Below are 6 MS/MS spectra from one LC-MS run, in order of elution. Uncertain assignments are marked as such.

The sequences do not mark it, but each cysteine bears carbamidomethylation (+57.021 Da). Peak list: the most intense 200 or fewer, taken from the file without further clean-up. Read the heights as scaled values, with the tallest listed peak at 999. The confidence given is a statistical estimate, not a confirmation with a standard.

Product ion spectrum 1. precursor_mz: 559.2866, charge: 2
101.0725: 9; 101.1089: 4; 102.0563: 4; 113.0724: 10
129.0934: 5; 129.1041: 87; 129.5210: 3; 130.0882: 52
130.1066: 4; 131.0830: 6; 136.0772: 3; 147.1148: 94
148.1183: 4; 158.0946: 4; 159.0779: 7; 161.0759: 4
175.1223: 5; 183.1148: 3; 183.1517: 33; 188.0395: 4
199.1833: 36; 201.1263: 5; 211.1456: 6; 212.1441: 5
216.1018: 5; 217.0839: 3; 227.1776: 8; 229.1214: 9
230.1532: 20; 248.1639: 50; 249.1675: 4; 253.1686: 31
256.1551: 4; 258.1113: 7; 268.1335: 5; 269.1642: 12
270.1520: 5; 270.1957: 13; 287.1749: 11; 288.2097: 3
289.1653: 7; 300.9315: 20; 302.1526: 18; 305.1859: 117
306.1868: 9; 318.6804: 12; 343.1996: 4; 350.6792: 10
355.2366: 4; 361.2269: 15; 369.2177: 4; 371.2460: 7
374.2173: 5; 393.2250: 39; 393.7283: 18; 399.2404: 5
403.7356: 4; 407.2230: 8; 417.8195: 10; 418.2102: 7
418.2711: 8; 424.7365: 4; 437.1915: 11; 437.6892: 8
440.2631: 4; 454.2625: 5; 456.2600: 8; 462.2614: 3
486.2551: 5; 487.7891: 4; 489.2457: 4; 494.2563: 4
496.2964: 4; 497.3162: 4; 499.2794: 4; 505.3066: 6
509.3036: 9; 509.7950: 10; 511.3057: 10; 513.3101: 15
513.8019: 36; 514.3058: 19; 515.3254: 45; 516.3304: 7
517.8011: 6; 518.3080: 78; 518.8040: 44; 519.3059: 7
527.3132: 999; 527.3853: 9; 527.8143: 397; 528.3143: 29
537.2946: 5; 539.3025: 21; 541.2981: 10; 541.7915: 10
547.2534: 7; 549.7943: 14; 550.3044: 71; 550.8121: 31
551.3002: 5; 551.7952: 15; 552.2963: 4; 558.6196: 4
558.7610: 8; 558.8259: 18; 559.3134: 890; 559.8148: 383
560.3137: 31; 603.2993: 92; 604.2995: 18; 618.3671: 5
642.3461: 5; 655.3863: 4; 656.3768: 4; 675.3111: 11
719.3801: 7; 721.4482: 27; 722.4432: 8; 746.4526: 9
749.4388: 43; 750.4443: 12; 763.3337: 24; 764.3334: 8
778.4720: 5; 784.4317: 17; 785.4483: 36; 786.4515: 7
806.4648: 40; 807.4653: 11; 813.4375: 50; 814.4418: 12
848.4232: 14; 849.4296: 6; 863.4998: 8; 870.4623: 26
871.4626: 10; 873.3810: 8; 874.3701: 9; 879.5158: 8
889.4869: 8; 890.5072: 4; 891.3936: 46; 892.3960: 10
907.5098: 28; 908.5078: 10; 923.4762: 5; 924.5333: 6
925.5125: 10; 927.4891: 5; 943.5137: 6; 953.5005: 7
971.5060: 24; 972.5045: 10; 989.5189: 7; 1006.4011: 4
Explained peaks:
891.39 y(7)
199.18 a(2)
763.33 y(6)
437.19 y(7)-H2O^2
892.40 y(7) 13C
101.07 immonium Q
874.37 y(7)-NH3
873.38 y(7)-H2O
227.18 b(2)
764.33 y(6) 13C
437.69 y(7)-H2O^2 13C
289.17 y(2)
547.25 y(4)
418.21 y(3)
175.12 y(1)
355.24 b(3)
158.09 y(1)-NH3
102.06 immonium E
First choice: LIQSEEENR
Confidence in the match: 0.90
Chemical formula: C45H76N14O19; Cleavages seen: 6 of 8; Organism: Carnobacterium maltaromaticum; Observed mass: 1116.559 Da

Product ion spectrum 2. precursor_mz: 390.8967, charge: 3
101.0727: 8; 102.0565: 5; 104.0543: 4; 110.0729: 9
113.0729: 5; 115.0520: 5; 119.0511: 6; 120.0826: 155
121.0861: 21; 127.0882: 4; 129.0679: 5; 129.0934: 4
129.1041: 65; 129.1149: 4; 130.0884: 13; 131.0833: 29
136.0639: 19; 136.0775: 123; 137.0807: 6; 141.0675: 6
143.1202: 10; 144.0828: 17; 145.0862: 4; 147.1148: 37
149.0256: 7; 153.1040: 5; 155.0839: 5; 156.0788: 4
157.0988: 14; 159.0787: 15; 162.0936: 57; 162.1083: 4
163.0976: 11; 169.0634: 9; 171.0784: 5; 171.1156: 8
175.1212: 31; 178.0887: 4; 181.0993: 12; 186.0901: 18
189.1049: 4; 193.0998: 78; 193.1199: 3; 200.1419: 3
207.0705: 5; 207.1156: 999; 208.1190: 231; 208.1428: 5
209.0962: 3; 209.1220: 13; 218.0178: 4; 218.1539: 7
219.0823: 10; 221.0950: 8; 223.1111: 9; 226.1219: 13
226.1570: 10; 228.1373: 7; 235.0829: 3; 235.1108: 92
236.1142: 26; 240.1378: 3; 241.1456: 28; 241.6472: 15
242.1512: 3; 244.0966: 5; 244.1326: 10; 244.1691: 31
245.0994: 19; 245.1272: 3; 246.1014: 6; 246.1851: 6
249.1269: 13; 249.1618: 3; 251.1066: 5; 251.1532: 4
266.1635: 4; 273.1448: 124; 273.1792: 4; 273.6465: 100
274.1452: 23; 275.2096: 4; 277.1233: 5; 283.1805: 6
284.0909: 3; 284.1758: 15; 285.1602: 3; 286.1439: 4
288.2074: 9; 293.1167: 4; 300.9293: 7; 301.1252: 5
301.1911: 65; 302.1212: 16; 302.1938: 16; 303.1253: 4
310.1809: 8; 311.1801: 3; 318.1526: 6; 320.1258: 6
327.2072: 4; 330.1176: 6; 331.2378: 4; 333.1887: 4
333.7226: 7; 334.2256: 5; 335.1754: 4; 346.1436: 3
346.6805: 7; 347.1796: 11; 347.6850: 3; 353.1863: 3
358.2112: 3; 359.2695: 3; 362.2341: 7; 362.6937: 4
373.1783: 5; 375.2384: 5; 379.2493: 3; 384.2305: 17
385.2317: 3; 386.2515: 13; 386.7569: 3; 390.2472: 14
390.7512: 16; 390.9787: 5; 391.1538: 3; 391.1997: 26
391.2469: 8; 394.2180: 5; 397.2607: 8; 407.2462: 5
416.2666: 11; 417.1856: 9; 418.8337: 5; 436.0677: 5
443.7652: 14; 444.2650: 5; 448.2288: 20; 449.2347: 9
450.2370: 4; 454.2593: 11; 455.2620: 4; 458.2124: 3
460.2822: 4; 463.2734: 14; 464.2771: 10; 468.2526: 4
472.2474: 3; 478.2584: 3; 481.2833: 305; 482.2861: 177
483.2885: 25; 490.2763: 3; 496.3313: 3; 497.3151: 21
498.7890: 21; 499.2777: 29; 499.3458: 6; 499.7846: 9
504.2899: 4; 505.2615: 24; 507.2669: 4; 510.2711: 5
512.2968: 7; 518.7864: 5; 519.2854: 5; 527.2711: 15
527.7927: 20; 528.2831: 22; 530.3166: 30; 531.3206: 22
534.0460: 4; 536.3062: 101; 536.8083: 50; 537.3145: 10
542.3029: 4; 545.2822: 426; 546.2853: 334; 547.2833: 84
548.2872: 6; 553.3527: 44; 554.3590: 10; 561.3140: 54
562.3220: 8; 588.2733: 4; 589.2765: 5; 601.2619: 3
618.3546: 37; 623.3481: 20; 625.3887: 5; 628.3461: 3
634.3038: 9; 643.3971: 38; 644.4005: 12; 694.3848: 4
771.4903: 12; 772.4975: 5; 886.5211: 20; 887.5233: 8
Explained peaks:
536.31 y(9)^2
129.10 a(2)
536.81 y(9)^2 13C
643.40 y(5)
175.12 y(1)
530.32 y(4)
499.28 y(8)-NH3^2
531.32 y(4) 13C
528.28 b(5)
498.79 y(8)-H2O^2
886.52 y(7)
527.79 y(9)-NH3^2
443.77 y(7)^2
157.10 b(2)
386.25 y(6)^2
771.49 y(6)
644.40 y(5) 13C
416.27 y(3)
537.31 y(9)^2 13C2
288.21 y(2)
101.07 immonium Q
887.52 y(7) 13C
512.30 y(4)-H2O
510.27 b(5)-H2O
444.27 y(7)^2 13C
772.50 y(6) 13C
129.11 immonium R
285.16 b(3)
386.76 y(6)^2 13C
First choice: VGQDKLNQLR
Confidence in the match: 0.90
Chemical formula: C49H87N17O16; Cleavages seen: 9 of 9; Organism: Carnobacterium maltaromaticum; Observed mass: 1169.668 Da

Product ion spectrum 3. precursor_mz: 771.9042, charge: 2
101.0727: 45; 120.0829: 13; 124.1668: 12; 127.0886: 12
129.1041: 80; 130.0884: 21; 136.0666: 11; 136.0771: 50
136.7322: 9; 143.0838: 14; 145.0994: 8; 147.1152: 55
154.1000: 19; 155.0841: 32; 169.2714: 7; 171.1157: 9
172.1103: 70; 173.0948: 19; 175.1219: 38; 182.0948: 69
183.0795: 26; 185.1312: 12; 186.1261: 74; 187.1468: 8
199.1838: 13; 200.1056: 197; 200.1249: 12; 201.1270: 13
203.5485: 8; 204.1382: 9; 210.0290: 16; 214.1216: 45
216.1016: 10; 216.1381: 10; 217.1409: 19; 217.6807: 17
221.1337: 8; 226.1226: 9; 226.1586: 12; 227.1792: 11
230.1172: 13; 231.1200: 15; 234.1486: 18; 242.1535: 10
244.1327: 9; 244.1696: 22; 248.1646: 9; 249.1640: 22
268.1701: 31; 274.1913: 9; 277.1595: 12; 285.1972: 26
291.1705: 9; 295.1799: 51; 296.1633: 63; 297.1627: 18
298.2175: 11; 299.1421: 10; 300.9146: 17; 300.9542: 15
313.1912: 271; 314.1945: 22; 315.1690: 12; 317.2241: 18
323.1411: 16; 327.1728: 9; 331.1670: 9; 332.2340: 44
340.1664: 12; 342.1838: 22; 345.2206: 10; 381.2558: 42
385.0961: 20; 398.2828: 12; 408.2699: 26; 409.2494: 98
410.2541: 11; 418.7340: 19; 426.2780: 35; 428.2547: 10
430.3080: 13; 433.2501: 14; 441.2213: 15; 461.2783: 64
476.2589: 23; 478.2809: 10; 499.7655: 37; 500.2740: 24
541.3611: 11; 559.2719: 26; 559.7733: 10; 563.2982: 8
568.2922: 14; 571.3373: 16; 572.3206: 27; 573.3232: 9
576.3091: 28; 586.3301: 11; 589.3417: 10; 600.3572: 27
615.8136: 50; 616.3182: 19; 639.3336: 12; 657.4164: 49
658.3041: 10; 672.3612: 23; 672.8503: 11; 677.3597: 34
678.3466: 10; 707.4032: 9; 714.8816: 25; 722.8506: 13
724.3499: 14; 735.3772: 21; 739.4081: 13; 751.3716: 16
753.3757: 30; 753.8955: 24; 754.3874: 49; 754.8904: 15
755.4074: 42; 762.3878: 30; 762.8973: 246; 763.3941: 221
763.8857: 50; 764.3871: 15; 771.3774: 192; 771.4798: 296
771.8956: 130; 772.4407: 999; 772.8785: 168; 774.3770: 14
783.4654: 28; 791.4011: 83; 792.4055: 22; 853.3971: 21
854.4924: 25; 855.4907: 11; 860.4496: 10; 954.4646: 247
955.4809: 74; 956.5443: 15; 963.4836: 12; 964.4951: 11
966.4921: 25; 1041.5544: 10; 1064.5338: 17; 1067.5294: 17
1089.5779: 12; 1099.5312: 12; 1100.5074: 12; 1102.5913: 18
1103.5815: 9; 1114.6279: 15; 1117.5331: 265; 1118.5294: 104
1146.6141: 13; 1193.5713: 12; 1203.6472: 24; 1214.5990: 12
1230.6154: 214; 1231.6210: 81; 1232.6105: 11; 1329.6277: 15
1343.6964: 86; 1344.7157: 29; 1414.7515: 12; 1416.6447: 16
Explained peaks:
313.19 b(3)
1117.53 y(9)
762.90 precursor-H2O^2
763.39 precursor-H2O^2 13C
1230.62 y(10)
200.11 b(2)
1118.53 y(9) 13C
409.25 b(4)-NH3
1343.70 y(11)
1231.62 y(10) 13C
129.10 y(1)-H2O
172.11 a(2)
182.09 b(2)-H2O
296.16 b(3)-NH3
147.12 y(1)
295.18 b(3)-H2O
615.81 y(10)^2
101.07 immonium Q
426.28 b(4)
155.08 internal PG
559.27 y(5)
183.08 b(2)-NH3
408.27 b(4)-H2O
285.20 a(3)
672.36 y(11)^2
314.19 b(3) 13C
130.09 y(1)-NH3
616.32 y(10)^2 13C
120.08 immonium F
199.18 internal II-CO
201.13 y(2)-NH3
127.09 internal PG-CO
398.28 a(4)
1100.51 y(9)-NH3
227.18 internal II
410.25 b(4)-NH3 13C
1041.55 b(9)
242.15 internal QI
First choice: AQIIQWFPGHM(+15.99)AK
Confidence in the match: 0.80
Other contenders: something unlisted (confidence 0.20)
Observed mass: 1541.794 Da

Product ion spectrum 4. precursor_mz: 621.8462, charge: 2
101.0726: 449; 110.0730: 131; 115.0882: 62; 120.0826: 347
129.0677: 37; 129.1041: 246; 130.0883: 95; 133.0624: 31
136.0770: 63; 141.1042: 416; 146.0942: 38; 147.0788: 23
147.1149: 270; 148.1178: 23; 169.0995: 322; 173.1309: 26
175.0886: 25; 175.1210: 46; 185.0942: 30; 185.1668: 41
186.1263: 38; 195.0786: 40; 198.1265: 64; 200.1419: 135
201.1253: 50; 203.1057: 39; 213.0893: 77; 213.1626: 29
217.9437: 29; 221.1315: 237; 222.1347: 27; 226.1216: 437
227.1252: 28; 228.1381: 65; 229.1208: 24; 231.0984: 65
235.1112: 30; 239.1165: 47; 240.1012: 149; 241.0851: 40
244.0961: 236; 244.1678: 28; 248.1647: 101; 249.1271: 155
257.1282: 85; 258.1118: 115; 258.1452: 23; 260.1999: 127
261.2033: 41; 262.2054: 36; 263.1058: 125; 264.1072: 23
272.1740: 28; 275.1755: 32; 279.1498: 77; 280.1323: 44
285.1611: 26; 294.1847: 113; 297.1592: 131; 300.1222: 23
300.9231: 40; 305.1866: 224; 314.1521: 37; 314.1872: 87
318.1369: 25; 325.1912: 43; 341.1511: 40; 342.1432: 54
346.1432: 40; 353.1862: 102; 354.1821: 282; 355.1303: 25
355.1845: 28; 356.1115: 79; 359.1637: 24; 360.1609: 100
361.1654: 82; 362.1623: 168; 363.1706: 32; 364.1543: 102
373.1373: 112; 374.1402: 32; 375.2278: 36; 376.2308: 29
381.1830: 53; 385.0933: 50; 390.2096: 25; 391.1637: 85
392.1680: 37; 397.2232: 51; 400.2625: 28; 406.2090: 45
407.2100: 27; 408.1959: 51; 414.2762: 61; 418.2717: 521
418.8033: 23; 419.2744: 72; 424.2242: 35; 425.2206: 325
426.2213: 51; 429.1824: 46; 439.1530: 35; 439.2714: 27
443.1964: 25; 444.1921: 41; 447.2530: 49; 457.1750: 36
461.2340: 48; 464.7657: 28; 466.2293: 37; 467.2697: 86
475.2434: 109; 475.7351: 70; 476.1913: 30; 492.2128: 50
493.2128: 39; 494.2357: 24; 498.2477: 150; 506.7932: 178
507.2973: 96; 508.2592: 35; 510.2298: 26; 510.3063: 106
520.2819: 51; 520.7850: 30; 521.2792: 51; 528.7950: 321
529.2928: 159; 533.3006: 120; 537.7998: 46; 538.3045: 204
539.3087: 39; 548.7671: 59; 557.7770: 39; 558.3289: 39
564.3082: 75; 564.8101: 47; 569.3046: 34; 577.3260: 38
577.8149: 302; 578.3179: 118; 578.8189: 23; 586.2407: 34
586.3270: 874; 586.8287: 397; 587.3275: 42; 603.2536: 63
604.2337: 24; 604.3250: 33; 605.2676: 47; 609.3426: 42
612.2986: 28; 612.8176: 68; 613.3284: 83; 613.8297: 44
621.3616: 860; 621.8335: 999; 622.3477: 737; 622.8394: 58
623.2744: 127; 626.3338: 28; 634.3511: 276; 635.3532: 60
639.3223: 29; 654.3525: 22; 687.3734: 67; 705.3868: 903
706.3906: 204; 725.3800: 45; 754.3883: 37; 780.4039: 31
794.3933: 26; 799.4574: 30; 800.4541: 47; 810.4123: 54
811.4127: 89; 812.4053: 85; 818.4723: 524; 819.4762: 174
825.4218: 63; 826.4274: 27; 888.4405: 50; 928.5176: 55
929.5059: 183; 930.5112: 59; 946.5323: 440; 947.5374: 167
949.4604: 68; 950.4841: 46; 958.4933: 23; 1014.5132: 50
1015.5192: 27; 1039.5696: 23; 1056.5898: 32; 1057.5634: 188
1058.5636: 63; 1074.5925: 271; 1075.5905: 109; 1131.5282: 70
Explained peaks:
705.39 y(7)
586.33 y(11)^2
818.47 y(8)
418.27 y(4)
101.07 immonium Q
946.53 y(9)
226.12 internal PQ
141.10 a(2)
586.83 y(11)^2 13C
425.22 b(4)
169.10 b(2)
528.80 y(10)-H2O^2
577.81 y(11)-NH3^2
354.18 internal PQQ
634.35 y(6)
1074.59 y(10)
147.11 y(1)
129.10 y(1)-H2O
305.19 y(3)
706.39 y(7) 13C
538.30 b(5)
1057.56 y(10)-NH3
929.51 y(9)-NH3
819.48 y(8) 13C
947.54 y(9) 13C
529.29 y(10)-H2O^2 13C
297.16 b(3)
533.30 y(5)
578.32 y(11)-NH3^2 13C
1075.59 y(10) 13C
510.31 a(5)
248.16 y(2)
130.09 y(1)-NH3
467.27 internal PQQI
257.13 internal QQ
613.33 precursor-NH3^2
279.15 b(3)-H2O
419.27 y(4) 13C
687.37 y(7)-H2O
198.13 internal PQ-CO
825.42 b(8)
1058.56 y(10)-NH3 13C
635.35 y(6) 13C
930.51 y(9)-NH3 13C
928.52 y(9)-H2O
426.22 b(4) 13C
521.28 b(5)-NH3
397.22 a(4)
408.20 b(4)-NH3
201.13 internal DL-CO
800.45 y(8)-H2O
537.80 y(10)^2
280.13 b(3)-NH3
613.83 precursor-NH3^2 13C
587.33 y(11)^2 13C2
609.34 b(6)
539.31 b(5) 13C
577.33 y(11)-H2O^2
1056.59 y(10)-H2O
400.26 y(4)-H2O
227.13 internal PQ 13C
464.77 y(9)-H2O^2
355.18 internal PQQ 13C
826.43 b(8) 13C
229.12 internal DL
148.12 y(1) 13C
578.82 y(11)-NH3^2 13C2
First choice: APQQIATDLGTK
Confidence in the match: 0.99
Chemical formula: C53H91N15O19; Cleavages seen: 11 of 11; Organism: Carnobacterium maltaromaticum; Observed mass: 1241.678 Da

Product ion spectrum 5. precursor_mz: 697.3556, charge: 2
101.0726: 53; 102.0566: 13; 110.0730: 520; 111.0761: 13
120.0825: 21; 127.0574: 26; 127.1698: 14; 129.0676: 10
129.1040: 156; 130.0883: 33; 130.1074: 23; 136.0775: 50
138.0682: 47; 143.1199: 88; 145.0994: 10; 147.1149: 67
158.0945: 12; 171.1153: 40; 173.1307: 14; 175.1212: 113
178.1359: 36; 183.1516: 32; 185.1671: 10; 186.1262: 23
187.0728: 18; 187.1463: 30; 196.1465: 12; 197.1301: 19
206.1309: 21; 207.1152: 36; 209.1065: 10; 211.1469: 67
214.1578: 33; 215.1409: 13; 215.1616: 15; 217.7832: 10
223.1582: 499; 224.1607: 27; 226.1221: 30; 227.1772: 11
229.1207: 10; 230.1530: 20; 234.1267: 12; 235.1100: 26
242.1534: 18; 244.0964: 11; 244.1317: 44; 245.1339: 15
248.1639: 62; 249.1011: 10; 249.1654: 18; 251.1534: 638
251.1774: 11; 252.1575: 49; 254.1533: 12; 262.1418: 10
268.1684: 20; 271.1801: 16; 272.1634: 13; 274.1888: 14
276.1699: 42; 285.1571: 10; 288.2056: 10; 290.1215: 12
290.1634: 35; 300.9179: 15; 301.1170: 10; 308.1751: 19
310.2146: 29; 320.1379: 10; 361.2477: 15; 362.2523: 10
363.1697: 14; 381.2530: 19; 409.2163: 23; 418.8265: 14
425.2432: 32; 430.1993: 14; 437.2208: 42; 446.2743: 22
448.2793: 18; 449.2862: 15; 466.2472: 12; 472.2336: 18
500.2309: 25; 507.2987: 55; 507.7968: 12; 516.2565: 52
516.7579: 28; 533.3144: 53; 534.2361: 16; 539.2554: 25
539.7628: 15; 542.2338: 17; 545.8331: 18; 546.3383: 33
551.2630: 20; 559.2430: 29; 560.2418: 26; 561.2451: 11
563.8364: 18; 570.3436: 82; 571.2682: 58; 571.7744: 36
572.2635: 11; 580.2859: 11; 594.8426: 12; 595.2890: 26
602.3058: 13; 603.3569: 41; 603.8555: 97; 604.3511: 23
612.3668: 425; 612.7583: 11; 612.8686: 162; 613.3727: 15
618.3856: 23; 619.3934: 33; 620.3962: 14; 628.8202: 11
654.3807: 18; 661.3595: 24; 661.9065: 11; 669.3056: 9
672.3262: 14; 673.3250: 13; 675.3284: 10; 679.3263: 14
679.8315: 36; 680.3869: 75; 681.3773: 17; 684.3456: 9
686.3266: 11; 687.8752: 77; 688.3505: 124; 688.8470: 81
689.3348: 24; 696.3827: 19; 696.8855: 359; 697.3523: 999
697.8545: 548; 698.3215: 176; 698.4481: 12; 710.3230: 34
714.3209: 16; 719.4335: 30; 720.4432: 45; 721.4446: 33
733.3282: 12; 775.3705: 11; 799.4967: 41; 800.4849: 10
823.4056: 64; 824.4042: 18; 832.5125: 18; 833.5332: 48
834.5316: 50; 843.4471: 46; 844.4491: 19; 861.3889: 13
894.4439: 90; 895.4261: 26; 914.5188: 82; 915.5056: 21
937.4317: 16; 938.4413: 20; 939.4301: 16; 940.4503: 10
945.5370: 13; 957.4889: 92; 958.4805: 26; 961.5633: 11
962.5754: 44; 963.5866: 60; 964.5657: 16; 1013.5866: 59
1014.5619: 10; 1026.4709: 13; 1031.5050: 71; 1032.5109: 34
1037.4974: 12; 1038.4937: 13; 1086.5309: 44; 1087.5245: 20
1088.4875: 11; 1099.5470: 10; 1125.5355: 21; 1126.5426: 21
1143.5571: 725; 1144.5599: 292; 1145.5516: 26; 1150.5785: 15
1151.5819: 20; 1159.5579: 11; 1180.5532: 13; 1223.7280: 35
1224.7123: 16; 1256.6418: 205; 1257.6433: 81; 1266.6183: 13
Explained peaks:
697.35 precursor^2
1143.56 y(10)
251.15 b(2)
697.85 precursor^2 13C
110.07 immonium H
223.16 a(2)
1144.56 y(10) 13C
1256.64 y(11)
688.35 precursor-H2O^2
175.12 y(1)
957.49 y(8)
143.12 internal LG-CO
1257.64 y(11) 13C
688.85 precursor-H2O^2 13C
680.39 y(6)
533.31 y(5)
136.08 immonium Y
252.16 b(2) 13C
843.45 y(7)
1086.53 y(9)
437.22 b(4)
171.12 internal LG
207.12 internal FS-CO
290.16 b(3)-H2O
187.15 internal TI-CO
224.16 a(2) 13C
235.11 internal FS
446.27 y(4)
1126.54 y(10)-H2O 13C
1125.54 y(10)-H2O
120.08 immonium F
551.26 b(5)
308.18 b(3)
197.13 internal TI-H2O
844.45 y(7) 13C
271.18 y(2)-NH3
534.24 b(5)-NH3
215.14 internal TI
102.06 immonium E
272.16 internal GTI
111.08 immonium H 13C
158.09 y(1)-NH3
254.15 internal GTI-H2O
628.82 y(11)^2
244.10 internal EN
1088.49 b(10)-H2O
301.12 internal GEN
288.21 y(2)
First choice: HLGENYFSGTIR
Confidence in the match: 0.99
Chemical formula: C62H92N18O19; Cleavages seen: 10 of 11; Organism: Carnobacterium maltaromaticum; Observed mass: 1392.697 Da
Probably co-isolated: ADDKELTGLSLTK (2+, m/z 695.88): y(1) 147.11, b(2) 187.07, y(2) 248.16, y(3) 361.25, b(4) 430.20, y(4) 448.28, b(5) 559.24, y(6) 618.39, b(6) 672.33, y(7) 719.43, y(9) 961.56

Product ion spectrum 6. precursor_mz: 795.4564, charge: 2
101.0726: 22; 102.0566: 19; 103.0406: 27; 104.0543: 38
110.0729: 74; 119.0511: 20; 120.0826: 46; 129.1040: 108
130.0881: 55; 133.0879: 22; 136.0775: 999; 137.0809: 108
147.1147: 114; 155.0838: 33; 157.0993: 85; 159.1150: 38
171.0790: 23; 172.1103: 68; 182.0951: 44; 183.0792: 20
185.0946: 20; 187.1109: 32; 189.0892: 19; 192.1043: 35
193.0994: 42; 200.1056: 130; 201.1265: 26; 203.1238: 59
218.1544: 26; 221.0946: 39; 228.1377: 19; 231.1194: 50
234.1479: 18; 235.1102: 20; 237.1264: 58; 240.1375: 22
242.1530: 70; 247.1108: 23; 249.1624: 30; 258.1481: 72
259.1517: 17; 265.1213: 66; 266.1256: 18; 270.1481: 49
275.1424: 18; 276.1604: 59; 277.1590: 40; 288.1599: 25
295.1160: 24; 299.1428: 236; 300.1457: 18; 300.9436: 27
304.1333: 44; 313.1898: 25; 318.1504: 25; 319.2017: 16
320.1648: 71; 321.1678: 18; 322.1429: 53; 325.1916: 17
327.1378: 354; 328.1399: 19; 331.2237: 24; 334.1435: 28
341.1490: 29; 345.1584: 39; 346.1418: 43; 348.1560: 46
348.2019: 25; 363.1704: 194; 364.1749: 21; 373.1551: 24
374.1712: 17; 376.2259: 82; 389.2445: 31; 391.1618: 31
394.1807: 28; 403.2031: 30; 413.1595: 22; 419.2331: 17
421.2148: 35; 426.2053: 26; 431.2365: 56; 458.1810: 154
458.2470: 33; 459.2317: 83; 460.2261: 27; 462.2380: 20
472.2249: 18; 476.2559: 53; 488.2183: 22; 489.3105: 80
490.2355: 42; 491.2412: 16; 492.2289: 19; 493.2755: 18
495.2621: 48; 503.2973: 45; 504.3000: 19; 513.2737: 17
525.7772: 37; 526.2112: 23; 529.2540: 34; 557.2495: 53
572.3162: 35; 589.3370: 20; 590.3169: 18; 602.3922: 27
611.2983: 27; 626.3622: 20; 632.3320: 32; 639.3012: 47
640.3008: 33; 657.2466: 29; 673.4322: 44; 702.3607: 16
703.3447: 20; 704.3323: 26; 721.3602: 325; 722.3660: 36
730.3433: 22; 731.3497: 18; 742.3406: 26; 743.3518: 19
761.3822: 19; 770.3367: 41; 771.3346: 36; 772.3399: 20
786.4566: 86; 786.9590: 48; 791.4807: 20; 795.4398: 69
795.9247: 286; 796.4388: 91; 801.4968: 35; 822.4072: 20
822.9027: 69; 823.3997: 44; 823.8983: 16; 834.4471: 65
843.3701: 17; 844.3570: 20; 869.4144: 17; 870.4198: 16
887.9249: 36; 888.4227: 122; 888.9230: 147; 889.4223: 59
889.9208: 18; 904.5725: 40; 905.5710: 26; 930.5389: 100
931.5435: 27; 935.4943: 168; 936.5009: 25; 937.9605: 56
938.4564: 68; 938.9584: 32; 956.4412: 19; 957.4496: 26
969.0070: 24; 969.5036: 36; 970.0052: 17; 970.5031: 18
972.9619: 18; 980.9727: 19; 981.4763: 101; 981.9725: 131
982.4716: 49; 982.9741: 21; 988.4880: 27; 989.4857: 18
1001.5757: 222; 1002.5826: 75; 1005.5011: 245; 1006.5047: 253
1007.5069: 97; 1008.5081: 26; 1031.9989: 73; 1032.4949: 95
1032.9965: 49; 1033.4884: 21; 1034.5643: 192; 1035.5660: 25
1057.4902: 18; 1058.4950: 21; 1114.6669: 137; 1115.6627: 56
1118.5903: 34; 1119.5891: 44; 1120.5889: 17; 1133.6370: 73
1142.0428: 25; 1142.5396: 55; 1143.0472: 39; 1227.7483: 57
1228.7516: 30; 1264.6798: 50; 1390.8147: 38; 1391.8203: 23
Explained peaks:
136.08 immonium Y
1001.58 y(10)
363.17 b(3)
1114.67 y(11)
200.11 b(2)
147.11 y(1)
129.10 y(1)-H2O
137.08 immonium Y 13C
930.54 y(9)
786.46 precursor-H2O^2
459.23 b(4)-NH3
376.23 y(4)
489.31 y(5)
1002.58 y(10) 13C
172.11 a(2)
1227.75 y(12)
1115.66 y(11) 13C
130.09 y(1)-NH3
476.26 b(4)
786.96 precursor-H2O^2 13C
673.43 y(7)
182.10 b(2)-H2O
346.14 b(3)-NH3
345.16 b(3)-H2O
1390.81 y(13)
801.50 y(8)
572.32 b(5)-NH3
458.25 b(4)-H2O
1228.75 y(12) 13C
931.54 y(9) 13C
602.39 y(6)
201.13 y(2)-NH3
218.15 y(2)
313.19 internal QAI
1391.82 y(13) 13C
101.07 a(1)
364.17 b(3) 13C
183.08 b(2)-NH3
589.34 b(5)
102.06 immonium E
319.20 y(3)
First choice: QAYLLAEQAILGTAK
Confidence in the match: 0.99
Chemical formula: C72H120N18O22; Cleavages seen: 13 of 14; Organism: Carnobacterium maltaromaticum; Observed mass: 1588.898 Da
Probably co-isolated: YYMVVTLPENFSK (2+, m/z 795.91): y(2) 234.15, b(2) 327.14, b(3) 458.18, y(4) 495.26, b(4) 557.25, y(6) 721.36, y(7) 834.45, y(8) 935.49, y(9) 1034.56, y(10) 1133.64, y(11) 1264.68

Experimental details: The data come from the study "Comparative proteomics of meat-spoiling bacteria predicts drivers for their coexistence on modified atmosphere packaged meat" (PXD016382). Digested with trypsin. Mass spectrometer Q Exactive HF-X, fragmentation HCD.